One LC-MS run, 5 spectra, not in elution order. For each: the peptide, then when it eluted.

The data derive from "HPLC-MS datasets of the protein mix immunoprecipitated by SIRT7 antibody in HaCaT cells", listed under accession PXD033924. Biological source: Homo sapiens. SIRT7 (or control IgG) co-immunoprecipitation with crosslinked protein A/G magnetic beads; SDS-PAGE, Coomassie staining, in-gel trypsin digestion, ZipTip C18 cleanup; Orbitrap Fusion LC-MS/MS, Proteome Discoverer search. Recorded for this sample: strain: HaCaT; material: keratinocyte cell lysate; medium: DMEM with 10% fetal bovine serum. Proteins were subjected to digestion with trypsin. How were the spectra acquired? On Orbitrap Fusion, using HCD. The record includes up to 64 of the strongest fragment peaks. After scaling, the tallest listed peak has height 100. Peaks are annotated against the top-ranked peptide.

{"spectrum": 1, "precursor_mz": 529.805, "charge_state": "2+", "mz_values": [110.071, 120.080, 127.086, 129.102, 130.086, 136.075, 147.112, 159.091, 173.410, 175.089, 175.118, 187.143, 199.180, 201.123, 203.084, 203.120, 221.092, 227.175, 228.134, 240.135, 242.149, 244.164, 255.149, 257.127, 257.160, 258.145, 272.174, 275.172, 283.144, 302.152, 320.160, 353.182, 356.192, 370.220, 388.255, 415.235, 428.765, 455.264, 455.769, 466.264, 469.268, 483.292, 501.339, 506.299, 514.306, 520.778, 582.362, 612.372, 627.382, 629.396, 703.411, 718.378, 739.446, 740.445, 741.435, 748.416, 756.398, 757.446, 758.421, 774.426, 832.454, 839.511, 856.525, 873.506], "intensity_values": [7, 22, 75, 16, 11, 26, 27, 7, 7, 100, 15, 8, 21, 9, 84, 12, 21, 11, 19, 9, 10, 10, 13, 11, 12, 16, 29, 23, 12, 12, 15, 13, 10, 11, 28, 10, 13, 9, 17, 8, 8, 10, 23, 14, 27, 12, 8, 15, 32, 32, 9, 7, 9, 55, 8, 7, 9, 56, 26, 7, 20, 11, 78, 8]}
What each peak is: [(147.112, "y1 +K"), (275.172, "y2 +Q"), (388.255, "y3 +L"), (501.339, "y4 +L"), (629.396, "y5 +Q"), (757.446, "y6 +Q"), (856.525, "y7 +V"), (428.765, "y7^2+"), (203.084, "b2 +AM"), (302.152, "b3 +V"), (129.102, "y1-H2O"), (130.086, "y1-NH3"), (257.160, "y2-H2O"), (258.145, "y2-NH3"), (612.372, "y5-NH3"), (175.089, "a2"), (199.180, "internal LL-CO"), (227.175, "internal LL"), (228.134, "internal VQ"), (242.149, "internal QL"), (356.192, "internal VQQ"), (483.292, "internal QQLL")]
Candidates, best first:
  AMVQQLLQK (confidence 99%)
Elution time: 39.4 minutes

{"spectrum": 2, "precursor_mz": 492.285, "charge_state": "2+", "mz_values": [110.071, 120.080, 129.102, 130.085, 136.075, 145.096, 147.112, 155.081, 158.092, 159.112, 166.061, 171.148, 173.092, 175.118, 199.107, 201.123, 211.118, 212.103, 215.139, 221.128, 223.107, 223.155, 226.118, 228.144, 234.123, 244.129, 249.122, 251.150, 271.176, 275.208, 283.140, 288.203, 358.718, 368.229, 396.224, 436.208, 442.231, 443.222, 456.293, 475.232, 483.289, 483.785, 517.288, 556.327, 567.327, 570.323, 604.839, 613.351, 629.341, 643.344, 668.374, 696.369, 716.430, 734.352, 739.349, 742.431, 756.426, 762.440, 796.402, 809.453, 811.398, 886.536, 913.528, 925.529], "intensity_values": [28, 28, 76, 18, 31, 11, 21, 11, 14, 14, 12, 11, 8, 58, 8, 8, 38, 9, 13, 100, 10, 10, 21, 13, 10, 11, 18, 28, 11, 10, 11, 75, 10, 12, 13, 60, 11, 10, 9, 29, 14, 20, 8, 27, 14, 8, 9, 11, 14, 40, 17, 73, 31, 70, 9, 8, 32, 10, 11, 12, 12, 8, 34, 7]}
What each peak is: [(175.118, "y1 +R"), (288.203, "y2 +L"), (643.344, "y5 +PEE"), (756.426, "y6 +L"), (228.144, "b2 +AR"), (567.327, "b5 +LPE"), (696.369, "b6 +E"), (809.453, "b7 +L"), (158.092, "y1-NH3"), (271.176, "y2-NH3"), (211.118, "b2-NH3"), (396.224, "b7-H2O^2+"), (668.374, "a6")]
Candidates, best first:
  ARLPEELR (confidence 99%)
Elution time: 17.5 minutes

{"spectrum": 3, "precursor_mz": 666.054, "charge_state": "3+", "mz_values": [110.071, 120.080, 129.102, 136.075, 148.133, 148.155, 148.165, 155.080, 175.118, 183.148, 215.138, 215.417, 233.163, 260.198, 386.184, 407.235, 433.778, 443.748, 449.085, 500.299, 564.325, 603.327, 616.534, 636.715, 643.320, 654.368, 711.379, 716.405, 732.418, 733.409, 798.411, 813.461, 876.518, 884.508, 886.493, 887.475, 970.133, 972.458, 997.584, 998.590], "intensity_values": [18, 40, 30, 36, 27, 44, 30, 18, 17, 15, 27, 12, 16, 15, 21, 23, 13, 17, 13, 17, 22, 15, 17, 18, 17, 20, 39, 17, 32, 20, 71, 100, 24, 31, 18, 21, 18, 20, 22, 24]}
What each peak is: [(175.118, "y1 +R"), (603.327, "y4 +LWE"), (716.405, "y5 +L"), (813.461, "y6 +P"), (407.235, "y6^2+"), (884.508, "y7 +A"), (997.584, "y8 +L"), (564.325, "b6"), (732.418, "b8 +PA"), (886.493, "b10 +PG"), (443.748, "b10^2+"), (500.299, "b11^2+ +L"), (998.590, "y8 M+1")]
Candidates, best first:
  GRPGPVPAPGLLAPLLWER (confidence 99%)
Elution time: 95.4 minutes

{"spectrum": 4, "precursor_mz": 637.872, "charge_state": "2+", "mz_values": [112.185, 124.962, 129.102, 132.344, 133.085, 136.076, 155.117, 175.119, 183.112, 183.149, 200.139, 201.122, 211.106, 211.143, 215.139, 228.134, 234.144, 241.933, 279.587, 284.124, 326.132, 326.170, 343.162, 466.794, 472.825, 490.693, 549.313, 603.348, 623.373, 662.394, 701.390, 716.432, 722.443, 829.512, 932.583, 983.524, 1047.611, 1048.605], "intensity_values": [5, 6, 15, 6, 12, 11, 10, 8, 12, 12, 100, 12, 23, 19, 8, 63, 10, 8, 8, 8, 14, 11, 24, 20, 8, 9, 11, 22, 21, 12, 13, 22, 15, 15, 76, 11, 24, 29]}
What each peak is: [(234.144, "y2 +SK"), (623.373, "y5 +YLL"), (722.443, "y6 +V"), (932.583, "y8 +PL"), (466.794, "y8^2+"), (1047.611, "y9 +D"), (228.134, "b2 +NL"), (343.162, "b3 +D"), (129.102, "y1-H2O"), (211.106, "b2-NH3"), (326.132, "b3-NH3"), (200.139, "a2"), (183.112, "internal LS-H2O"), (183.149, "internal PL-CO"), (201.122, "internal LS"), (211.143, "internal PL"), (326.170, "internal LDP"), (136.076, "immonium Y"), (1048.605, "y9 M+1")]
Candidates, best first:
  NLDPLVYLLSK (confidence 99%)
Elution time: 105.6 minutes

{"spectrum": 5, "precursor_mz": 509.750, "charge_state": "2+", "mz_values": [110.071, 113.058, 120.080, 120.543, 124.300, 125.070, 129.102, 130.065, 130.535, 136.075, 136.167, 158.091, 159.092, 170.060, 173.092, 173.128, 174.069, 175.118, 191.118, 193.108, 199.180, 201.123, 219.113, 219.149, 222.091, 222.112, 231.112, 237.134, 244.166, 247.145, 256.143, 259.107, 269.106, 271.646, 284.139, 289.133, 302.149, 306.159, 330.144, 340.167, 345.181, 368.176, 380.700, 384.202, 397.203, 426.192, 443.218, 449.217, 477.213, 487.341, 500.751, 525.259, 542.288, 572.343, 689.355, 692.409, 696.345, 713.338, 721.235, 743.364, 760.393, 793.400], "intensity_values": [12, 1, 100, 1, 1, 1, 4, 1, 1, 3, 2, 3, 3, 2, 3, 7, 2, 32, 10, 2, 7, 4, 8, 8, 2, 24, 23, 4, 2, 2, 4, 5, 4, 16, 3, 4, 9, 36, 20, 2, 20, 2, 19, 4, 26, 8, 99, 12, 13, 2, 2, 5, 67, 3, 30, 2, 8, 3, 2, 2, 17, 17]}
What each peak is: [(175.118, "y1 +R"), (306.159, "y2 +M"), (443.218, "y3 +H"), (542.288, "y4 +V"), (271.646, "y4^2+"), (689.355, "y5 +F"), (345.181, "y5^2+"), (760.393, "y6 +A"), (380.700, "y6^2+"), (259.107, "b2 +[Gln->pyro-Glu]-QF"), (330.144, "b3 +A"), (477.213, "b4 +F"), (713.338, "b6 +VH"), (158.091, "y1-NH3"), (289.133, "y2-NH3"), (426.192, "y3-NH3"), (525.259, "y4-NH3"), (743.364, "y6-NH3"), (231.112, "a2"), (302.149, "a3"), (449.217, "a4"), (191.118, "internal FA-CO"), (219.113, "internal FA"), (219.149, "internal FV-CO"), (237.134, "internal VH"), (247.145, "internal FV"), (269.106, "internal HM"), (368.176, "internal VHM"), (384.202, "internal FVH"), (110.071, "immonium H"), (120.080, "immonium F")]
Candidates, best first:
  [Gln->pyro-Glu]-QFAFVHMR (confidence 99%)
Elution time: 70.9 minutes